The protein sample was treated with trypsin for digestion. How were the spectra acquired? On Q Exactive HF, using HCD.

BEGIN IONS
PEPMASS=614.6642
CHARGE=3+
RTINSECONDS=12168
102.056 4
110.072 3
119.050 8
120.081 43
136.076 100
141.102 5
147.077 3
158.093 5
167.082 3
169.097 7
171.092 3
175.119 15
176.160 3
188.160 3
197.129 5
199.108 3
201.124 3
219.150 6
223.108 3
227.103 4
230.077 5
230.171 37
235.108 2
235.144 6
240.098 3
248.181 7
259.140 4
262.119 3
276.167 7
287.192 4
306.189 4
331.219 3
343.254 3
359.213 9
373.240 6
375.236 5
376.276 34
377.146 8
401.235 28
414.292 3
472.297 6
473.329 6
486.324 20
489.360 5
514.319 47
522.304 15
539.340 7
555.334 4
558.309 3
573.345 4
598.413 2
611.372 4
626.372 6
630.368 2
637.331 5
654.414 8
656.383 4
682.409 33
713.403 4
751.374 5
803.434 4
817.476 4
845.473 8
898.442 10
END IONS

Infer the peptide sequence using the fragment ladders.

With m/z 614.6642 and charge 3+, the precursor has a neutral mass of 1840.971 Da.

y series read C-terminus first; origin at water plus a proton (19.018):
y1 175.119: +156.101 = R
y2 276.167: +101.048 = T
y3 375.236: +99.069 = V
y4 522.304: +147.068 = F
y5 637.331: +115.027 = D
y6 751.374: +114.043 = N
y7 898.442: +147.068 = F
Delta mass, final y ion to intact peptide (MH+): 943.54 = a gap, left open

b fragments, read from the N-terminus, starting with one proton (1.007):
b1 287.192: +286.185 = G with the terminal +229.16
b2 401.235: +114.043 = N
b3 514.319: +113.084 = L/I
b4 611.372: +97.053 = P
b5 682.409: +71.037 = A
b6 845.473: +163.064 = Y

Between the cleavages of b 845.473 and y 898.442, by the precursor mass: 99.07 = V

The matching sequence is (+229.16)-GNIPAYVFNDFVTR, which has a calculated mass of 1840.967 Da. These steps cannot tell L from I.

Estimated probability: 99%
Peak assignments: imm(Y) = 136.076, b3 = 514.319, imm(F) = 120.081, tag ion = 230.171, b5 = 682.409, b2 = 401.235, a3 = 486.324, y4 = 522.304, y1 = 175.119, y7 = 898.442, a5 = 654.414, b6 = 845.473, int FND = 377.146, int PA = 169.097, y2 = 276.167, a2 = 373.240, y6 = 751.374, int PA-CO = 141.102, y5 = 637.331, y1-NH3 = 158.093, int ND = 230.077, y3 = 375.236, b1 = 287.192, y2-NH3 = 259.140, a6 = 817.476, b4 = 611.372, int VT = 201.124, int FN = 262.119, int AY = 235.108